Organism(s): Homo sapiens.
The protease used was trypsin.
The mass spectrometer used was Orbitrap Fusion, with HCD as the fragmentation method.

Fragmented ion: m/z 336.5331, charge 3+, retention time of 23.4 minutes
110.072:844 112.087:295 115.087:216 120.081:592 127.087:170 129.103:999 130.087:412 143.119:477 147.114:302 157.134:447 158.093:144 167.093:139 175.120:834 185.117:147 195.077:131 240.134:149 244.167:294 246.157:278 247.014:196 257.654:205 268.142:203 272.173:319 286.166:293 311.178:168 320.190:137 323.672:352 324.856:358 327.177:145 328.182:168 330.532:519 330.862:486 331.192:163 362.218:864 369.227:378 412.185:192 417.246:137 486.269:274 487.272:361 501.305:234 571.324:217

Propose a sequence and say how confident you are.
QRPTRPPR
Assignment confidence: 95%

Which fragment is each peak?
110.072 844 ?
112.087 295 R-NH3 immonium
115.087 216 ?
120.081 592 ?
127.087 170 ?
129.103 999 ?
130.087 412 ?
143.119 477 ?
147.114 302 ?
157.134 447 ?
158.093 144 y1-NH3
167.093 139 ?
175.120 834 y1
185.117 147 y3²⁺
195.077 131 ?
240.134 149 ?
244.167 294 ?
246.157 278 ?
247.014 196 ?
257.654 205 ?
268.142 203 b2-NH3
272.173 319 y2
286.166 293 ?
311.178 168 ?
320.190 137 b5²⁺
323.672 352 ?
324.856 358 ?
327.177 145 ?
328.182 168 ?
330.532 519 prec-H2O³⁺
330.862 486 prec-NH3³⁺
331.192 163 ?
362.218 864 y6²⁺
369.227 378 y3
412.185 192 ?
417.246 137 b7²⁺
486.269 274 ?
487.272 361 ?
501.305 234 ?
571.324 217 ?

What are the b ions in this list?
b5 and b7.

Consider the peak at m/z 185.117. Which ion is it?
m/z 185.117 is labelled y3²⁺, which refers to the last 3 residues (PPR), charge 2+.

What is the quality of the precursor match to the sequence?
Error -1.0 ppm vs. calculated m/z 336.5334.